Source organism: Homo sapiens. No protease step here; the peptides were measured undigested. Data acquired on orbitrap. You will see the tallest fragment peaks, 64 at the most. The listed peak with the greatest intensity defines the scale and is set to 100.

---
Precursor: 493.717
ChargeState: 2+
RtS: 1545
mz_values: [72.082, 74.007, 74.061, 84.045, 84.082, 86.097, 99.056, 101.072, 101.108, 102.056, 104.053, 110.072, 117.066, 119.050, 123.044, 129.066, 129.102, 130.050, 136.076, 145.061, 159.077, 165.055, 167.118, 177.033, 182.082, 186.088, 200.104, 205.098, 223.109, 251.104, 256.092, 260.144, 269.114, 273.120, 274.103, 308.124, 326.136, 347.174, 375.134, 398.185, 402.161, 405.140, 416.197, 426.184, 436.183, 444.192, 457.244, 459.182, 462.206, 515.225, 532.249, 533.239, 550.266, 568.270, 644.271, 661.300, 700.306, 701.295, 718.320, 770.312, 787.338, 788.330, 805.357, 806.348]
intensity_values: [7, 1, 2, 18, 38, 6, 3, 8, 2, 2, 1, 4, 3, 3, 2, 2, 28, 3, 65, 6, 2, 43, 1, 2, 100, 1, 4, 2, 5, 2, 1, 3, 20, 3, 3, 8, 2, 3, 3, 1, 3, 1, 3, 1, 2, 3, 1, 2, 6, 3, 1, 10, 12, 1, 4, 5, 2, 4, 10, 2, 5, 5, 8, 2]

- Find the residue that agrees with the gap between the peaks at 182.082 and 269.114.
  The spacing comes out at 87.032. That corresponds to serine (S), residue mass 87.032.

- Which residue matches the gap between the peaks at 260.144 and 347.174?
  A residue mass of 87.032, that of serine (S), matches the observed gap of 87.030.

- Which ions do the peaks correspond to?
  m/z 84.045: imm Q-17
m/z 84.082: imm K-17
m/z 101.072: imm Q
m/z 101.108: a1
m/z 104.053: imm M
m/z 117.066: int(GS-28)
m/z 136.076: imm Y
m/z 145.061: int(GS)
m/z 182.082: y1
m/z 186.088: int(QG)
m/z 200.104: int(AQ)
m/z 251.104: y2-18
m/z 256.092: int(SDA-18)
m/z 260.144: b2
m/z 269.114: y2
m/z 273.120: int(QGS)
m/z 274.103: int(SDA)
m/z 308.124: y3-18
m/z 326.136: y3
m/z 347.174: b3
m/z 402.161: int(SDAQ)
m/z 436.183: y4-18
m/z 444.192: b4-18
m/z 462.206: b4
m/z 515.225: b5-18
m/z 533.239: b5
m/z 644.271: b6-17
m/z 661.300: b6
m/z 700.306: b7-18
m/z 701.295: b7-17
m/z 718.320: b7
m/z 787.338: b8-18
m/z 788.330: b8-17
m/z 805.357: b8

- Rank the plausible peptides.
  1. KMSDAQGSY (confidence 99%)